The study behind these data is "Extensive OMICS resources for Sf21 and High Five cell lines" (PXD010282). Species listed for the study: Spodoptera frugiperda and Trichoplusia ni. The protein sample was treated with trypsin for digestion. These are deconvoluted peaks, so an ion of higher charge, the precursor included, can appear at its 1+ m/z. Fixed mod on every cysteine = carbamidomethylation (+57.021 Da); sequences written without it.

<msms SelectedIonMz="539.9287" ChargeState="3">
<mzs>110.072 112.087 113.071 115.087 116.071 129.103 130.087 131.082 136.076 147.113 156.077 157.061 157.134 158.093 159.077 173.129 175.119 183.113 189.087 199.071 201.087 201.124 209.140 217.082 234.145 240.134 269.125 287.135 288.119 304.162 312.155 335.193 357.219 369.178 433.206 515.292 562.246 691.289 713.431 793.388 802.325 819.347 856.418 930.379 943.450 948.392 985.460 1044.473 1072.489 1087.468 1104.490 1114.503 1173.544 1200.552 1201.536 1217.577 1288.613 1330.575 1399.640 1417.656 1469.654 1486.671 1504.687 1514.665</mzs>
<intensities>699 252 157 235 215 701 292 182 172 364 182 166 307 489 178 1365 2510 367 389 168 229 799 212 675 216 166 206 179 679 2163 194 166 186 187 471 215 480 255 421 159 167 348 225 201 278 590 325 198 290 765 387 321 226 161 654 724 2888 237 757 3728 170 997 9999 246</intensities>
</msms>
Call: ISEAIREQEEEER - firm
Modifications: none
Theoretical neutral mass: 1616.7642 Da
Bonds covered: 12 of 12
Residues whose order the peaks leave open: none
Labelled peaks: 175.119 = y1 +R | 304.162 = y2 +E | 433.206 = y3 +E | 562.246 = y4 +E | 691.289 = y5 +E | 819.347 = y6 +Q | 948.392 = y7 +E | 1104.490 = y8 +R | 1217.577 = y9 +I | 1288.613 = y10 +A | 1417.656 = y11 +E | 1504.687 = y12 +S | 201.124 = b2 +IS | 158.093 = y1-NH3 | 287.135 = y2-NH3 | 802.325 = y6-NH3 | 930.379 = y7-H2O | 1087.468 = y8-NH3 | 1200.552 = y9-NH3 | 1399.640 = y11-H2O | 1486.671 = y12-H2O | 183.113 = b2-H2O | 312.155 = b3-H2O | 173.129 = a2 | 189.087 = internal SE-CO | 199.071 = internal SE-H2O | 201.087 = internal EA | 217.082 = internal SE | 288.119 = internal SEA | 112.087 = imm. R-NH3